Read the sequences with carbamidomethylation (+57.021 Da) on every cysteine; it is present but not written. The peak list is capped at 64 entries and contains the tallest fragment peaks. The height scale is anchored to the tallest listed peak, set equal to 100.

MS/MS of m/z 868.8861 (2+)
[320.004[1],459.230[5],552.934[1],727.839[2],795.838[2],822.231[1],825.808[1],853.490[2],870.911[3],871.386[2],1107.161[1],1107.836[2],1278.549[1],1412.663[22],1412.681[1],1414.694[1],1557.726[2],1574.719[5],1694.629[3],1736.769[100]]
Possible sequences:
1. IPTM(ox)GCLDLPGEDM(ox)R (possible, 60%)
Precursor neutral mass: 1735.758 Da
Identified fragments: 459.230 is b_4, 1278.549 is y_11, 1736.769 is p

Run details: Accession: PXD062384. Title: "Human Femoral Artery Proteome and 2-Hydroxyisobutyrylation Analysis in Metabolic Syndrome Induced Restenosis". The sample was sourced from Homo sapiens. Digestion was done with trypsin. The instrument used was timsTOF Pro. Multiply charged fragments may be listed at their singly charged m/z, since the data were charge-deconvoluted.